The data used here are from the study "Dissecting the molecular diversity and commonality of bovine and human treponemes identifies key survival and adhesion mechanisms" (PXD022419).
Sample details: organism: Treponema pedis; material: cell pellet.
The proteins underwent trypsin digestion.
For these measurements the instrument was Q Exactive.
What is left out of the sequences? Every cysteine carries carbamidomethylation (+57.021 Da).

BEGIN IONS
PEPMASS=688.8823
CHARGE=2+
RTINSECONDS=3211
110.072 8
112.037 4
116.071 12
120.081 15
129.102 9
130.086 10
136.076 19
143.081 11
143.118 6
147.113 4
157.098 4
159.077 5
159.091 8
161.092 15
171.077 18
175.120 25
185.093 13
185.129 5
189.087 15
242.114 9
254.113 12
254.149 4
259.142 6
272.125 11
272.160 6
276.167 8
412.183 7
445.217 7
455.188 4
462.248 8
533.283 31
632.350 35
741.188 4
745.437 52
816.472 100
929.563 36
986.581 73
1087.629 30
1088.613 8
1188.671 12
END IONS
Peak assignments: 159.077 [internal TG] | 159.091 [W immonium] | 161.092 [a2] | 171.077 [b2-H2O] | 175.120 [y1] | 185.129 [internal LA] | 189.087 [b2] | 254.149 [internal TGL-H2O] | 259.142 [y2-NH3] | 272.125 [b3-H2O] | 272.160 [internal TGL] | 276.167 [y2] | 445.217 [y3-NH3] | 462.248 [y3] | 533.283 [y4] | 632.350 [y5] | 745.437 [y6] | 816.472 [y7] | 929.563 [y8] | 986.581 [y9] | 1087.629 [y10] | 1188.671 [y11]
Candidates:
1) TSTTGLALVAWTR - 0.99
Mods: none
Molecular formula: C61H101N17O19
Precursor mass error: +3.0 ppm
Share of listed intensity explained: 76%
Protein match: Thiamine ABC transporter thiamine-binding protein (TPE_0301, S5ZJR9)
Location: 174-186
Precursor neutral mass: 1375.750 Da